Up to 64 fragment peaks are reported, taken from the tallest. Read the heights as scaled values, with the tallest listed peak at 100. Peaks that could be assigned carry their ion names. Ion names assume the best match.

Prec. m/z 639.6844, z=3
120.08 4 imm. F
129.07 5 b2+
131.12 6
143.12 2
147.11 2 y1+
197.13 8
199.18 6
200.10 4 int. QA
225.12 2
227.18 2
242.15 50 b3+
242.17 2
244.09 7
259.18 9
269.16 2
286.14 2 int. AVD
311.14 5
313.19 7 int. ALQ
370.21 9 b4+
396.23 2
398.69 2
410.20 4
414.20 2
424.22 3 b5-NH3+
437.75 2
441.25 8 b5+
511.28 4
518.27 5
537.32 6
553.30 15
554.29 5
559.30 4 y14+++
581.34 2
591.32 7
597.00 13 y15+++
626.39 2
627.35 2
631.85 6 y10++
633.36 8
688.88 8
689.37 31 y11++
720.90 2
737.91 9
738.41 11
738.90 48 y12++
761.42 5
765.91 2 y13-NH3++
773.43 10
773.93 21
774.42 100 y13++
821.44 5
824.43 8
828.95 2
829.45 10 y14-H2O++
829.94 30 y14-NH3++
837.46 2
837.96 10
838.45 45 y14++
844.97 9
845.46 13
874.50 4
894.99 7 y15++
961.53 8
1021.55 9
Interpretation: GALQAVDQ[+0.9840]LSLFRPLC[+57.0215]K
Certainty: 90%
Modifications: deamidation on Q8 and carbamidomethylation on C16
Monoisotopic mass: 1916.0190 Da
Share of listed intensity explained: 60%
From protein: 2-hydroxyacyl-CoA lyase 2 (ILVBL, A1L0T0)
Organism: Homo sapiens
Neutral mass: 1916.031 Da

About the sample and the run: Sampled organism(s): Homo sapiens. The peptides come from proteins digested with trypsin. Dissociation method: HCD.